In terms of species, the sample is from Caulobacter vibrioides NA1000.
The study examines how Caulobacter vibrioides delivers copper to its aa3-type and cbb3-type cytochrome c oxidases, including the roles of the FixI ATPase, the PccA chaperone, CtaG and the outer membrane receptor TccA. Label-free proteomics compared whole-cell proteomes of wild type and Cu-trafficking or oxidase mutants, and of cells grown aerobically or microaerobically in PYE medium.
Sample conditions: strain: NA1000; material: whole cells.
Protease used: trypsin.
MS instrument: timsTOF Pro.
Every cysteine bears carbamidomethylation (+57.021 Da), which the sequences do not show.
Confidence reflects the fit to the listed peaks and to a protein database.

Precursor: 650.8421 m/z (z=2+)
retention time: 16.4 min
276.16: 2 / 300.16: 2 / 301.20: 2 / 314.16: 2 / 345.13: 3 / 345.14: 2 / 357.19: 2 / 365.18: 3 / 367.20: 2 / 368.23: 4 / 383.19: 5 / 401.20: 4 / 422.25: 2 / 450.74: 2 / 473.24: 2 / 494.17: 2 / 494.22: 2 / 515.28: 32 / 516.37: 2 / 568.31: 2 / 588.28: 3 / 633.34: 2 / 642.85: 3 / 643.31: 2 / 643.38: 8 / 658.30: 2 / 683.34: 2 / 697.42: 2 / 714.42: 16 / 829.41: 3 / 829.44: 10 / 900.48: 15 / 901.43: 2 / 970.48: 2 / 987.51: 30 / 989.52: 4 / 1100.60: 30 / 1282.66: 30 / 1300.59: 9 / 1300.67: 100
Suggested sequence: EALSADAKPAAEK
Assignment confidence: near certain, 99%
Other contenders: none in contention
Formula: C55H93N15O21; Theoretical neutral mass: 1299.6670 Da; Matched intensity: 74%; Bonds covered: 8 of 12; Source protein: TonB-dependent receptor (CCNA_03248, A0A0H3CB68); Protein positions: 22-34; Protein's organism: Caulobacter vibrioides; Precursor neutral mass: 1299.670 Da
Ion assignments: 276.16 (y2), 345.14 (internal SADA), 383.19 (b4-H2O), 401.20 (b4), 450.74 (y9^2), 515.28 (y5), 643.38 (y6), 658.30 (b7), 714.42 (y7), 829.44 (y8), 900.48 (y9), 970.48 (y10-NH3), 987.51 (y10), 1100.60 (y11), 1300.67 (p)